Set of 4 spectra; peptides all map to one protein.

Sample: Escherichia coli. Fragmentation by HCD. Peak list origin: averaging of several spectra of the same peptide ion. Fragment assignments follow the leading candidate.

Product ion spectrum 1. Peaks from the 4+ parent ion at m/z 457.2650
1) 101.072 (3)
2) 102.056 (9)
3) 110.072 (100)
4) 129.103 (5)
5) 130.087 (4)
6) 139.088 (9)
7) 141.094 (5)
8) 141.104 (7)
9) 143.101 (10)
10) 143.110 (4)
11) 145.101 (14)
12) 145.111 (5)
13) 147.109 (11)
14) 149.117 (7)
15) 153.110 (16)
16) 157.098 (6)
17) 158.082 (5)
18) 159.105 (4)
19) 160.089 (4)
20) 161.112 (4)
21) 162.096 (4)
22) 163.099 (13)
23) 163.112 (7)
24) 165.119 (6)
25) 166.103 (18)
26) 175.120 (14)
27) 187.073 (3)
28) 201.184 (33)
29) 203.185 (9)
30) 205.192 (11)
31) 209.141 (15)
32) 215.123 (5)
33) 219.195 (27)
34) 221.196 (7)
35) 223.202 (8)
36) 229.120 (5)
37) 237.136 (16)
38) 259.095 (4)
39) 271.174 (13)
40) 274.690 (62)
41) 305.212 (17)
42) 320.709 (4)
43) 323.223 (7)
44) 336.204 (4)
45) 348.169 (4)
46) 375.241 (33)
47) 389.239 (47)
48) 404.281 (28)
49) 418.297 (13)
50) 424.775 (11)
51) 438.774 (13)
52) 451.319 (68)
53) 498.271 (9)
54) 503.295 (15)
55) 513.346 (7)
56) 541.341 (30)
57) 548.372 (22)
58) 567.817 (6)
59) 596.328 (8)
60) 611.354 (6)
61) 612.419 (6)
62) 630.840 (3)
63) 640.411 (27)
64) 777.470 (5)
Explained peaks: 102.056 (immonium E); 110.072 (immonium H); 187.073 (internal-EG); 209.141 (internal-HV-CO); 229.120 (internal-VE); 237.136 (internal-HV); 259.095 (internal-EE); 271.174 (b2^2+); 274.690 (y2^2+); 305.212 (whole tag); 320.709 (b3^2+); 336.204 (internal-VHV); 389.239 (b4^2+); 404.281 (b1); 438.774 (b5^2+); 451.319 (y1); 503.295 (b6^2+); 513.346 (a2); 541.341 (b2); 548.372 (y2); 567.817 (b7^2+); 596.328 (b8^2+); 612.419 (a3); 630.840 (b9-H2O^2+); 640.411 (b3); 777.470 (b4)
Suggested sequence: [iTRAQ8plex]-VHVHVEEGSPK[iTRAQ8plex] (99%)

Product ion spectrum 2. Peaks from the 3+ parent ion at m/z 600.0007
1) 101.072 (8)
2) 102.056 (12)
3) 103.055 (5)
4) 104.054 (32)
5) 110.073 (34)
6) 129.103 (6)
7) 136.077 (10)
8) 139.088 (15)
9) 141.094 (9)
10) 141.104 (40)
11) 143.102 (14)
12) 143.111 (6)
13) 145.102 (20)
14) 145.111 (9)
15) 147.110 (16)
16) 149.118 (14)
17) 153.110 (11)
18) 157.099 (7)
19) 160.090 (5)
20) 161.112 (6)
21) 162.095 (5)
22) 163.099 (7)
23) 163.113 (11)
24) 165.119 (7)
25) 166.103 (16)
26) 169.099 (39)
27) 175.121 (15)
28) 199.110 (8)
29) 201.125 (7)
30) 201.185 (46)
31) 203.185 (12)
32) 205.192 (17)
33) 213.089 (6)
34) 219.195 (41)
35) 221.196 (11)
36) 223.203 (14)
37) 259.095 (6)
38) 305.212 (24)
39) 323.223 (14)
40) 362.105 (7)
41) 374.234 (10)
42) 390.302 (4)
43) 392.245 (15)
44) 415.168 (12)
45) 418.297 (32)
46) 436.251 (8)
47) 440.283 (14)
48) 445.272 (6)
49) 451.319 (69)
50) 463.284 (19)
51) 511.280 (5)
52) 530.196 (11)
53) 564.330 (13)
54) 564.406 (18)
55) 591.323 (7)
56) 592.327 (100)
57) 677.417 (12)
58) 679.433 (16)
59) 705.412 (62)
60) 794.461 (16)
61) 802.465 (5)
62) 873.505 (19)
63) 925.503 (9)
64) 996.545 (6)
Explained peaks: 102.056 (immonium E); 104.054 (immonium M); 305.212 (whole tag); 362.105 (internal-MDD); 392.245 (b1); 415.168 (internal-PAMD); 445.272 (b2-H2O); 451.319 (y1); 463.284 (b2); 530.196 (internal-PAMDD); 564.330 (a3); 564.406 (y2); 592.327 (b3); 677.417 (a4); 679.433 (y3); 705.412 (b4); 794.461 (y4); 802.465 (b5); 873.505 (b6); 925.503 (y5); 996.545 (y6)
Suggested sequence: [iTRAQ8plex]-SAELPAMDDLK[iTRAQ8plex] (99%)

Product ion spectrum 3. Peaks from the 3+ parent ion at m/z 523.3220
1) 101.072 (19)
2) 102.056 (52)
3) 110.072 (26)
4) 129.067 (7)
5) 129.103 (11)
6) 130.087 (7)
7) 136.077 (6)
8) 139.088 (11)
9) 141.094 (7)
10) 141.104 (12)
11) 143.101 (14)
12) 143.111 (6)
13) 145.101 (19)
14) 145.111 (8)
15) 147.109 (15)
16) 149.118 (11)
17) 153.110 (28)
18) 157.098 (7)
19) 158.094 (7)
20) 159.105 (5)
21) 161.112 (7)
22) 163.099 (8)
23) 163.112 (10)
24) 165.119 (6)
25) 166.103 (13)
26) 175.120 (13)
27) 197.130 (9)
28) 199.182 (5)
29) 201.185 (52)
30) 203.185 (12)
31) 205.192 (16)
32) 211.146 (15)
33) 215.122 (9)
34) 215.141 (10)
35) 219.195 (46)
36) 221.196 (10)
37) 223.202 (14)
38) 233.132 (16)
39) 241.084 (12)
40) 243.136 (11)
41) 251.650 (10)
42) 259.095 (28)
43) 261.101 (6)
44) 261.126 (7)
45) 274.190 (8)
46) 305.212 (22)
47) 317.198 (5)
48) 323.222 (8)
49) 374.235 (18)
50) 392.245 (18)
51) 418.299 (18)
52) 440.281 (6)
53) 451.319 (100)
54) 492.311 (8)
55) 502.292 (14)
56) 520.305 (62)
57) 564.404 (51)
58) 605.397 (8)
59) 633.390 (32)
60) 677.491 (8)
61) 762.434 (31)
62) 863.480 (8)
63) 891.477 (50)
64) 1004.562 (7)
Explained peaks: 101.072 (immonium Q); 102.056 (immonium E); 274.190 (y2-NH3^2+); 305.212 (whole tag); 392.245 (b1); 451.319 (y1); 492.311 (a2); 502.292 (b2-H2O); 520.305 (b2); 564.404 (y2); 605.397 (a3); 633.390 (b3); 677.491 (y3); 762.434 (b4); 863.480 (a5); 891.477 (b5); 1004.562 (b6)
Suggested sequence: [iTRAQ8plex]-SQLEEIIK[iTRAQ8plex] (99%)

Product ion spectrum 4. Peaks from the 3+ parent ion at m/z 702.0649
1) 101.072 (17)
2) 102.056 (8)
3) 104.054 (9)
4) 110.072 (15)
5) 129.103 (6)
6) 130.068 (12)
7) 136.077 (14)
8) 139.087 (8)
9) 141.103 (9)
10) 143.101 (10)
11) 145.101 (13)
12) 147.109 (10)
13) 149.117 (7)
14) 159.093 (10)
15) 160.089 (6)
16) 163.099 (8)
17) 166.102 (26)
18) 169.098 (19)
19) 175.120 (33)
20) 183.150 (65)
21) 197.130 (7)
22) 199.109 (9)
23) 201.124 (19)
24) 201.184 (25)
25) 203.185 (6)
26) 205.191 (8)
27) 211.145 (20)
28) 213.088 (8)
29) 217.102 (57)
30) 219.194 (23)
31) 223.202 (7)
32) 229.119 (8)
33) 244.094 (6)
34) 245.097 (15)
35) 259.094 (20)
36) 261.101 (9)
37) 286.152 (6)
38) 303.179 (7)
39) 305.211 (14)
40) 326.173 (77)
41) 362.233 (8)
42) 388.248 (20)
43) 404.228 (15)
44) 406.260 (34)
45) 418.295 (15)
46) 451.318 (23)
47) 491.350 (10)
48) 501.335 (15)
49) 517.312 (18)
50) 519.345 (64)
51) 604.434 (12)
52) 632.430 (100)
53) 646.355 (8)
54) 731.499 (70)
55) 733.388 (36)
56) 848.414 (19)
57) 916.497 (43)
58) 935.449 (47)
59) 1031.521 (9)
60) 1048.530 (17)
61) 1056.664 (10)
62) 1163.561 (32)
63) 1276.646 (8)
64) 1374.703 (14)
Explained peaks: 101.072 (immonium Q); 102.056 (immonium E); 175.120 (y1); 183.150 (internal-PI-CO); 197.130 (internal-VP); 201.124 (internal-IS); 211.145 (internal-PI); 229.119 (internal-ID); 286.152 (y2-NH3); 303.179 (y2); 305.211 (whole tag); 326.173 (internal-PID); 404.228 (y3); 406.260 (b1); 491.350 (a2); 501.335 (b2-H2O); 517.312 (y4); 519.345 (b2); 604.434 (a3); 632.430 (b3); 646.355 (y5); 731.499 (b4); 733.388 (y6); 848.414 (y7); 935.449 (y8); 1048.530 (y9); 1056.664 (b7); 1163.561 (y10); 1276.646 (y11)
Suggested sequence: [iTRAQ8plex]-TILVPIDISDSELTQR (99%)

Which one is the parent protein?
Universal stress protein F (uspF, P37903).

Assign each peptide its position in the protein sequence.
TILVPIDISDSELTQR (4-19), SAELPAMDDLK (55-65), SQLEEIIK (70-77), VHVHVEEGSPK (86-96).

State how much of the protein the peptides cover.
32% (46 of 144 residues).